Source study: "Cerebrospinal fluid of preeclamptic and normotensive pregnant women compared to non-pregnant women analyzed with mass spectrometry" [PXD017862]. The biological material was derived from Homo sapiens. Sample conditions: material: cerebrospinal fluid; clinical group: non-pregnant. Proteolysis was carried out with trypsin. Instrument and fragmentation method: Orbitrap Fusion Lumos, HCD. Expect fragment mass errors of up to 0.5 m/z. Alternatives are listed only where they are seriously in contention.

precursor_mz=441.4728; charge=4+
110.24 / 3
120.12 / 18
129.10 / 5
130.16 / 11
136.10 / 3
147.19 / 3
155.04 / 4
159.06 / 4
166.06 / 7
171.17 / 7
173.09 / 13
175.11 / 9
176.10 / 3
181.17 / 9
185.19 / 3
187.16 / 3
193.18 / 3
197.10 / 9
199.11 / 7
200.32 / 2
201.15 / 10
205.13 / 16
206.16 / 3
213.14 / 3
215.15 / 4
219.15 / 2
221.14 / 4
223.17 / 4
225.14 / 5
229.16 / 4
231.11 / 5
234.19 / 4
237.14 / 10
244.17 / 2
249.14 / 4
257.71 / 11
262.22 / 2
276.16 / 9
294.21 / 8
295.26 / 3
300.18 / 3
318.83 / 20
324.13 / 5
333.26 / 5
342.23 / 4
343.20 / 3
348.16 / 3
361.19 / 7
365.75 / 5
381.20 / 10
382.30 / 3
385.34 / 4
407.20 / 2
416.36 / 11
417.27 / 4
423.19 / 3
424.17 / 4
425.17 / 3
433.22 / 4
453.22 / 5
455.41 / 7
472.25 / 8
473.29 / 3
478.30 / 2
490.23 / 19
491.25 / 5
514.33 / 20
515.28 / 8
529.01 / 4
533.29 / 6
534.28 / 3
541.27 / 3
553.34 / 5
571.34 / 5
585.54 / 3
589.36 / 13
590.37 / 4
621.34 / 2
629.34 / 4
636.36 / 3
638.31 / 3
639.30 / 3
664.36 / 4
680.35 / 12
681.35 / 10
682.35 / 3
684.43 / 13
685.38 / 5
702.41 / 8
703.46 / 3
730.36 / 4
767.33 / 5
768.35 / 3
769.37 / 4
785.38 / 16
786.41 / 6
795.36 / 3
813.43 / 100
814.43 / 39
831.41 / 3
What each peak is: {"175.11": "y1", "514.33": "y4", "257.71": "y4^2", "629.34": "y5", "730.36": "y6", "831.41": "y7", "416.36": "y7^2", "490.23": "y8^2", "785.38": "b6", "813.43": "y7-H2O", "381.20": "b3-H2O", "120.12": "imm F", "159.06": "imm W", "515.28": "y4 M+1", "786.41": "b6 M+1", "814.43": "y7-H2O M+1"}
Assignment: ELRPWCFTTDPNKR
ID confidence: 0.99
Elemental formula: C78H119N23O22S
Precursor mass error: +0.0 ppm
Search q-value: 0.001
Neutral mass: 1761.862 Da
Residues the ladder does not order: E1-C6, P11-K13